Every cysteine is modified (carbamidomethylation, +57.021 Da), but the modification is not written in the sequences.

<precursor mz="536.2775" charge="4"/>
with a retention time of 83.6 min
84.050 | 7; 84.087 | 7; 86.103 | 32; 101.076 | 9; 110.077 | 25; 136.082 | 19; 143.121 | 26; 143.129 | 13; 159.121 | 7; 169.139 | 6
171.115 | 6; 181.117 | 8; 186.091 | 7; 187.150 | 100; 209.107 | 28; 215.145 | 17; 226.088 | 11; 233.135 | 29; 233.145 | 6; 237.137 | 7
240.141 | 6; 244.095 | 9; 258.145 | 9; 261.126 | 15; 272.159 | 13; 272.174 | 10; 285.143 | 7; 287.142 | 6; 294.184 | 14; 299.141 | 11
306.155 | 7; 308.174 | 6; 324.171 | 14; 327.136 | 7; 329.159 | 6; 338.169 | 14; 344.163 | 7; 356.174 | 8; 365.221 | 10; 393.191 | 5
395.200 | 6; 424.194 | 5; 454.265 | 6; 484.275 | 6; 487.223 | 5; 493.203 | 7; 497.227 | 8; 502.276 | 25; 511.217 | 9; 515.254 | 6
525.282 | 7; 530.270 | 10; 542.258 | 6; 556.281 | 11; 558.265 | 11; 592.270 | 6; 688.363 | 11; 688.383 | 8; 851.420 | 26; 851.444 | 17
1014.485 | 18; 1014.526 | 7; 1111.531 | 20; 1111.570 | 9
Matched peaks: 294.18 -> y2 +FK; 365.22 -> y3 +A; 502.28 -> y4 +H; 688.38 -> y6 +SV; 851.44 -> y7 +Y; 1014.49 -> y8 +Y; 1111.57 -> y9 +P; 556.28 -> y9²⁺; 215.15 -> b2 +TI; 272.16 -> b3 +G; 484.28 -> y4-H2O; 454.27 -> b5-H2O; 1014.53 -> b11-NH3; 187.15 -> a2; 258.15 -> GIS internal; 306.16 -> SVH-H2O internal; 308.17 -> VHA internal; 324.17 -> SVH internal; 356.17 -> HAF internal; 395.20 -> SVHA internal; 424.19 -> PYY internal; 511.22 -> PYYS internal
Leading candidate: TIGISSSVANTPYYSVHAFK
Chance of being right: 90%
Mods: none; Precursor error: +0.7 ppm; Bond coverage: 9 of 19; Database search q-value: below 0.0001; Observed mass: 2141.081 Da

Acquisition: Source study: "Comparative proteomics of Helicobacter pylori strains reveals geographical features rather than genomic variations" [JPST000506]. Experimental condition: organism: Helicobacter pylori. Protein cleavage by trypsin.